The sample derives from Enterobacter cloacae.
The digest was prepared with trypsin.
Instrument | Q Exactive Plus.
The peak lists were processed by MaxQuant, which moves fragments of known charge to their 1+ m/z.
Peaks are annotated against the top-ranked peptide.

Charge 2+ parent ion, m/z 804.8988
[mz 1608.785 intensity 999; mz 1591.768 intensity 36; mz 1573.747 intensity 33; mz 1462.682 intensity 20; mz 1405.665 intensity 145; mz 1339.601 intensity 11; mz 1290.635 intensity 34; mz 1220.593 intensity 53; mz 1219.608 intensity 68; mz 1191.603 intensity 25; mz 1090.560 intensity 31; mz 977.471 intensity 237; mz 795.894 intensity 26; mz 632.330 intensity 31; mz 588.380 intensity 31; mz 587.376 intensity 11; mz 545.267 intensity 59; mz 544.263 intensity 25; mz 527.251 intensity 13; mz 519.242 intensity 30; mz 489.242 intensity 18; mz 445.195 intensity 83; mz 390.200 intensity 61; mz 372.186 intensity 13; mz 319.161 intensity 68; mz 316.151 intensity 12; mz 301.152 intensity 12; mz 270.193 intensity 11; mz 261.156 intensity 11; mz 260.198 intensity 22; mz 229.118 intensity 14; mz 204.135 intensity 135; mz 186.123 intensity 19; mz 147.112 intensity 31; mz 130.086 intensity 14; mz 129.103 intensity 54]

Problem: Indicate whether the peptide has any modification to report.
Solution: No.

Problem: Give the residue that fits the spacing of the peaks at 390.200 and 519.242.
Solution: The spacing of 129.042 matches glutamate (E), whose residue mass is 129.043.

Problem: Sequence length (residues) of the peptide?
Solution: It has 15 residues.

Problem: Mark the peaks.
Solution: {"y1": 147.112, "y2": 204.135, "y3": 319.161, "y4": 390.200, "y5": 519.242, "y6": 632.330, "y13": 1339.601, "b2": 270.193, "b9": 977.471, "b9(2+)": 489.242, "b10": 1090.560, "b11": 1219.608, "b12": 1290.635, "b13": 1405.665, "b14": 1462.682, "y1-18": 129.103, "y1-17": 130.086, "y2-18": 186.123, "y3-18": 301.152, "y4-18": 372.186, "a11": 1191.603, "precursor-18(2+)": 795.894, "precursor": 1608.785}

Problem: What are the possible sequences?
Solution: LRGETASFDIEADGK
Conf.: confident, 99%

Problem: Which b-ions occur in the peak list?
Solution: b2, b9, b10, b11, b12, b13 and b14.

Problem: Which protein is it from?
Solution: DNA-directed RNA polymerase subunit beta (rpoB, A0A3R8YZ93), residues 246 to 260; the same sequence is also encoded elsewhere (other genes: 1).

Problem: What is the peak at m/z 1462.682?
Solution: m/z 1462.682 is assigned as b14, that is, the first 14 residues (LRGETASFDIEADG), charge 1+.

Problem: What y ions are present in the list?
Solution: y1, y2, y3, y4, y5, y6 and y13.